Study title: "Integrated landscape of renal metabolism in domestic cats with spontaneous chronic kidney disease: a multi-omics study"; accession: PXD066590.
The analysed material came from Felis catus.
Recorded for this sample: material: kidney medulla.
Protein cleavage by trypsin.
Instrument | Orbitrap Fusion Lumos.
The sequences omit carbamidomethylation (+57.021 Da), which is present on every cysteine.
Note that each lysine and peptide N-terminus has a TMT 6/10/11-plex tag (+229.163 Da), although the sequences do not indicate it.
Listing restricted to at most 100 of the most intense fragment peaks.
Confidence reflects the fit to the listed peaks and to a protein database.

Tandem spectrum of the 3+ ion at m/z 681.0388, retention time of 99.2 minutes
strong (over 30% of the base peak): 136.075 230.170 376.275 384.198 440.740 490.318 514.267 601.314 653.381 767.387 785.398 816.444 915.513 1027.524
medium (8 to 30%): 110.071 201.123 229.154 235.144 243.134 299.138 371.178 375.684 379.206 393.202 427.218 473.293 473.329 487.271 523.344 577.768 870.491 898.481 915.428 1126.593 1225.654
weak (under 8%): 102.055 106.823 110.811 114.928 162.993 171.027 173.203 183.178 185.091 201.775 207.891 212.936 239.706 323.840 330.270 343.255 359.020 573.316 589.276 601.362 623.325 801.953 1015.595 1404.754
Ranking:
1. EQNPSIEVVYYNK	0.99
Mass error: +0.6 ppm; Backbone bonds with an ion: 10 of 12; Protein: Sidoreflexin (SFXN3, A0ABI7WZG2); Protein positions: 361-373; Protein's organism: Felis catus; Measured neutral mass: 2040.095 Da; Order not fixed by the main ion series: E1-Q2, P4-S5
Fragment annotation: {"y1": 376.275, "y2": 490.318, "y3": 653.381, "y4": 816.444, "y5": 915.513, "b2": 487.271, "b3": 601.314, "b5": 785.398, "b6": 898.481, "b7": 1027.524, "b8": 1126.593, "b9": 1225.654, "y2-NH3": 473.293, "b5-H2O": 767.387, "a3": 573.316, "a6": 870.491, "int(PS)": 185.091, "int(SI)": 201.123, "int(IE)": 243.134, "int(PSIE)": 427.218, "Imm-E": 102.055, "Imm-Y": 136.075, "intact tag": 230.170}